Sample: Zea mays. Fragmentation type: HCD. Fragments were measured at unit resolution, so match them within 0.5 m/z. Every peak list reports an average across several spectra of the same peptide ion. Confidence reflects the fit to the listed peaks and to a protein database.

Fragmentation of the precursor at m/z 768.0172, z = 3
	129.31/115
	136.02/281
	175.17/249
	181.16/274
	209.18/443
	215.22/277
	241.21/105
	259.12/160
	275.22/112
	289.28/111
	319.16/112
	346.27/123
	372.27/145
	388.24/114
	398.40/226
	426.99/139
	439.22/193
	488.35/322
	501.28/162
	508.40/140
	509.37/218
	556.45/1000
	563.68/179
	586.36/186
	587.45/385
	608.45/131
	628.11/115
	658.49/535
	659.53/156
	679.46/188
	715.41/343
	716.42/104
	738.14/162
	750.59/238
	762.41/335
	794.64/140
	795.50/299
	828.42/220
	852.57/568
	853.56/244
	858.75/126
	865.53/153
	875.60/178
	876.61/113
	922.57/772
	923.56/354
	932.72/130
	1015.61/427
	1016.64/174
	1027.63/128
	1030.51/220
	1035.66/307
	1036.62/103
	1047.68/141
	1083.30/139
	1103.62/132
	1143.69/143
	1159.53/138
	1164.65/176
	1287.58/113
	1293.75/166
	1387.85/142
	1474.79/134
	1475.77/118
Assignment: HADDFELSDEQYGHAVAIER (99%)
Formula: C99H144N28O36 | Share of listed intensity explained: 57% | Backbone bonds with an ion: 16 of 19
What each peak is:
* 136.02 = immonium Y
* 175.17 = y1
* 181.16 = a2
* 209.18 = b2
* 398.40 = y7^2
* 426.99 = y8^2
* 439.22 = b4
* 488.35 = y4
* 508.40 = y9^2
* 586.36 = b5
* 587.45 = y5
* 658.49 = y6
* 659.53 = y6 13C
* 715.41 = b6
* 716.42 = b6 13C
* 738.14 = y13^2
* 762.41 = prec-H2O^3
* 794.64 = y14^2
* 795.50 = y7
* 828.42 = b7
* 852.57 = y8
* 853.56 = y8 13C
* 858.75 = b15^2 or y15^2
* 932.72 = y16^2
* 1015.61 = y9
* 1016.64 = y9 13C
* 1030.51 = b9
* 1047.68 = y18^2
* 1083.30 = y19^2
* 1143.69 = y10
* 1159.53 = b10
* 1287.58 = b11
* 1387.85 = y12
* 1474.79 = y13
* 1475.77 = y13 13C